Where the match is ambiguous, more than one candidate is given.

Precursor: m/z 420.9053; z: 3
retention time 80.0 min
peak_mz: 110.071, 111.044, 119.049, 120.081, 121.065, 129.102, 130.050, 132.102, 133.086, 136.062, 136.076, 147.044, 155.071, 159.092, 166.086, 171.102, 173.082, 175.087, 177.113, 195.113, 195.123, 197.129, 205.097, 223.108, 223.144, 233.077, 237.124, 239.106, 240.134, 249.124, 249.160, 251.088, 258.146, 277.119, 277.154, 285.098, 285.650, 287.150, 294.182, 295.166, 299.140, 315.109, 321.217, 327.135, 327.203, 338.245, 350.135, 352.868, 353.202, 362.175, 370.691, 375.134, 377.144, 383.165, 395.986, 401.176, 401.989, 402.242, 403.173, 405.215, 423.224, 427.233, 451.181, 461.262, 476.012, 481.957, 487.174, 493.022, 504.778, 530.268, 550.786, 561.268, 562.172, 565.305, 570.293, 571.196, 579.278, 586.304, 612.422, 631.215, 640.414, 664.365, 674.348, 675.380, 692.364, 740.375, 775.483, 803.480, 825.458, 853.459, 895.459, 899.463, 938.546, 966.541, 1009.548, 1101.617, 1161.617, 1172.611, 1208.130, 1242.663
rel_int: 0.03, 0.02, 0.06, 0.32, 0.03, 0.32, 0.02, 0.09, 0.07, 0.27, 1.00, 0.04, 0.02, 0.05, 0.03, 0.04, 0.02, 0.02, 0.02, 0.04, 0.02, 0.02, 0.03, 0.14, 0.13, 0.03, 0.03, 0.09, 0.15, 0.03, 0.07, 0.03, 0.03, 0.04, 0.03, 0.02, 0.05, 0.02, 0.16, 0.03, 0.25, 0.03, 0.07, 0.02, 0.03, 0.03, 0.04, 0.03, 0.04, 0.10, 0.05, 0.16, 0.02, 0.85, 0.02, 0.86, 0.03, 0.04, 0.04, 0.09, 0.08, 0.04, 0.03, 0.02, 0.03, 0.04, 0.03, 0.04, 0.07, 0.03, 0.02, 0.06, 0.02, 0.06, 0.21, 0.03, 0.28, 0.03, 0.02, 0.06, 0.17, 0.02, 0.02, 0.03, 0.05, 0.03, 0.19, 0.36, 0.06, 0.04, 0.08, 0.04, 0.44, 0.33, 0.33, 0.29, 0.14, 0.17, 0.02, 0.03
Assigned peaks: 132.10 -> y1 +L, 295.17 -> y2 +Y, 327.14 -> b2 +YY, 740.38 -> b5 +KER, 370.69 -> b5(2+), 853.46 -> b6 +L, 427.23 -> b6(2+), 966.54 -> b7 +L, 565.31 -> b8(2+) +Y, 277.15 -> y2-H2O, 362.18 -> b5-NH3(2+), 299.14 -> a2, 938.55 -> a7, 136.08 -> immonium Y
Best hit: YYKERLLYL - high, 99%
Monoisotopic mass: 1259.6914 Da | Bonds covered: 5 of 8 | Measured neutral mass: 1259.694 Da | Order not fixed by the main ion series: K3-R5
Apparently also in the isolation window: KTYGEIFEKF/3 at m/z 421.22, with 166.09 -> y1, 294.18 -> y2, 423.22 -> y3, 570.29 -> y4, 579.28 -> b5, 692.36 -> b6

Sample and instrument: Sampled organism(s): Homo sapiens. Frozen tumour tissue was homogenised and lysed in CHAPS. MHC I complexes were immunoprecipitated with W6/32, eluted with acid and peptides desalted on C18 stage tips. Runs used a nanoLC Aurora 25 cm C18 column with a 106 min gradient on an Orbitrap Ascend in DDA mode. The sample: material: primary tumor tissue (colon); clinical group: colorectal adenocarcinoma; extract: HLA class I peptides (W6/32 immunoprecipitation). Digestion protocol: none (no protease). Spectrometer: Orbitrap Ascend.